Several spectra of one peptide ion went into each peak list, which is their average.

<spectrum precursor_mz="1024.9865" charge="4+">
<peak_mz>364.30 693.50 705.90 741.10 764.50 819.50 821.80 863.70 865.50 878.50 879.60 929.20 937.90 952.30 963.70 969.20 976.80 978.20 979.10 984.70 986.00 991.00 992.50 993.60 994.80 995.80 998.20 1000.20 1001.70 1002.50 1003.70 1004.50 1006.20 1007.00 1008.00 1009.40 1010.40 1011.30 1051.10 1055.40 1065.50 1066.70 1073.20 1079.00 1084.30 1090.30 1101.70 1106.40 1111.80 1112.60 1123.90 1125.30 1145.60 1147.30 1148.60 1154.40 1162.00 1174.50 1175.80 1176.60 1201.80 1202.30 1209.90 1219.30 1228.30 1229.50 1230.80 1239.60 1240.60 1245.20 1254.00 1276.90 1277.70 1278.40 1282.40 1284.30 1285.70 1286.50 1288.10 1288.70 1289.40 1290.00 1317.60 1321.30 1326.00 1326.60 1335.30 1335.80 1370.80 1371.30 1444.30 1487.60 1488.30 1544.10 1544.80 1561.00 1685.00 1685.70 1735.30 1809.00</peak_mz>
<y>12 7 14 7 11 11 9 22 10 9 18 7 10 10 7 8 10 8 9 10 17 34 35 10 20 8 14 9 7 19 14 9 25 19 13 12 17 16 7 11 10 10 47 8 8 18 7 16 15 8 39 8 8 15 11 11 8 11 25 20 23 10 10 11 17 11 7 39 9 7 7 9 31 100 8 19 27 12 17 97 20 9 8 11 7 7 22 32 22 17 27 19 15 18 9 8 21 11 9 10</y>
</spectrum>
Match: HPFLYAPAILSFAVDFEHALQSC(cam)C(cam)KESDVGAC(cam)LDTK [0.99]
Cleavages seen: 15 of 35
Fragment annotation:
y7 or b14++: 764.50
y14++ or b15++: 821.80
y15++: 865.50
y17++: 986.00
y26+++ or b9-H2O: 992.50
b9: 1010.40
y10: 1065.50
b28+++: 1079.00
y19++: 1090.30
y30+++ or b10: 1123.90
y20-H2O++: 1145.60
b21-H2O++: 1175.80
y32+++: 1201.80
b22-H2O++ or y21-H2O++: 1219.30
b22++ or y21++: 1228.30
y33+++: 1239.60
y22++: 1285.70
y34+++: 1288.70
y23-H2O++: 1326.00
y23++: 1335.30
y24++: 1370.80
y25++: 1444.30
y26++: 1487.60
y27++: 1544.10
y30++: 1685.00

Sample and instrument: Taxon: Gallus gallus. Fragmentation | CID. Low-resolution MS/MS; allow 0.5 m/z on fragment masses.